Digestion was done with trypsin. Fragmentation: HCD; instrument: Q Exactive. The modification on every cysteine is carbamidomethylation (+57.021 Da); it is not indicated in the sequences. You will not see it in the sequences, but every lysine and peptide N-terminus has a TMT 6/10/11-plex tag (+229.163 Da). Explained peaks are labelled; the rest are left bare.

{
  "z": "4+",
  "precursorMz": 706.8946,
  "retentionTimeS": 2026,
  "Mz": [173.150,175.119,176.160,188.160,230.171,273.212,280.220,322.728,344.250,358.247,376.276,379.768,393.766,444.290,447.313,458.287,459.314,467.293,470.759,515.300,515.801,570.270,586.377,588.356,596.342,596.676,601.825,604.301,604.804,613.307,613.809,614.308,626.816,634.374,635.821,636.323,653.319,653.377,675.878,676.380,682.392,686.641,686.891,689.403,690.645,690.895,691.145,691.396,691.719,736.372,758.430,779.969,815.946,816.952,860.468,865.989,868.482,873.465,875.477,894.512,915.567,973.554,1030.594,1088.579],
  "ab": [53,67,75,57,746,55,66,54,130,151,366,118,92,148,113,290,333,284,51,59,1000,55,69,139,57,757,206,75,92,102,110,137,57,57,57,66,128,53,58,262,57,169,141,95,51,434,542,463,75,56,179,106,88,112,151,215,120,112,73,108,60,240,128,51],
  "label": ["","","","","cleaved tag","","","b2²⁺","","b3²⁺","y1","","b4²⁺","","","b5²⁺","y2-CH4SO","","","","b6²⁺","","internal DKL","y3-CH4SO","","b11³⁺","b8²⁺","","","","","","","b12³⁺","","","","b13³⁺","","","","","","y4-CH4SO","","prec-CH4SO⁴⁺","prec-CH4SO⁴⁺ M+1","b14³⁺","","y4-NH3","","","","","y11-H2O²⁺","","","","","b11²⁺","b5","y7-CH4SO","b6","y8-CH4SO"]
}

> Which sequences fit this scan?
  KGAAEDGDKLDIGNTEM(ox)K | 0.99

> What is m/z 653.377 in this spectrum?
The signal at m/z 653.377 corresponds to b13³⁺, namely the first 13 residues (KGAAEDGDKLDIG), charge 3+.

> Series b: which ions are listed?
b2, b3, b4, b5, b6, b8, b11, b12, b13 and b14.